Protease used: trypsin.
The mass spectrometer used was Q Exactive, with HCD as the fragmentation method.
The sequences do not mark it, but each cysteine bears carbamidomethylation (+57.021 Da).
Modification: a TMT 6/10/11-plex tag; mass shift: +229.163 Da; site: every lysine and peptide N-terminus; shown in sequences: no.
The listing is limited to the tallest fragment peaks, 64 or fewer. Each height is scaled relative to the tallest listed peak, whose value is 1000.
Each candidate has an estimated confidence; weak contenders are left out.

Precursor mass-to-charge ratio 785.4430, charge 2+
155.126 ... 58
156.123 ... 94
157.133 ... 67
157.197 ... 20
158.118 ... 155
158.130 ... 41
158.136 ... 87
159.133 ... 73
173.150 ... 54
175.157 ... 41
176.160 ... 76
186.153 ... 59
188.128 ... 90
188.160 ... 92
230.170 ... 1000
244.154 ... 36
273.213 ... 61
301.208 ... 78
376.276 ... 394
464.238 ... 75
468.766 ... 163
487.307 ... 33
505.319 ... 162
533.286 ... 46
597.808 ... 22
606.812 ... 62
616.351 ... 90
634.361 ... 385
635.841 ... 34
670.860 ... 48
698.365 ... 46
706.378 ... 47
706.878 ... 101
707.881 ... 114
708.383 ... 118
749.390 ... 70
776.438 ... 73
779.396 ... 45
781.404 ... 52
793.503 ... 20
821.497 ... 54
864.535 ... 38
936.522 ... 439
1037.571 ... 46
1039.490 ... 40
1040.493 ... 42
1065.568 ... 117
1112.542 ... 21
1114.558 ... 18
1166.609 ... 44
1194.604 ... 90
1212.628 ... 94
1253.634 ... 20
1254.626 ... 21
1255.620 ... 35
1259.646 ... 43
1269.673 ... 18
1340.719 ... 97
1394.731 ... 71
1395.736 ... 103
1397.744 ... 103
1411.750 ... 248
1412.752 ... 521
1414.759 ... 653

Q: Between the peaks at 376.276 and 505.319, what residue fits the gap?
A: The gap is 129.043, which matches glutamate (E), residue mass 129.043.

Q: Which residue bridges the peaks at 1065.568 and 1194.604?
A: Observed 129.036, residue mass 129.043, matched to glutamate (E).

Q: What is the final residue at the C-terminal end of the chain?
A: The residue is lysine (K).

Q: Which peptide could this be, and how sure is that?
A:
#1 AM[+31.9898]KDEEK (90%)

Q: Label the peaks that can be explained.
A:
376.276 → y1
505.319 → y2
634.361 → y3
749.390 → y4
1269.673 → y6
301.208 → b1
464.238 → b2
821.497 → b3
936.522 → b4
468.766 → b4²⁺
1065.568 → b5
533.286 → b5²⁺
1194.604 → b6
597.808 → b6²⁺
487.307 → y2-H2O
616.351 → y3-H2O
273.213 → a1
793.503 → a3
1037.571 → a5
1166.609 → a6
776.438 → parent-H2O²⁺
230.170 → whole tag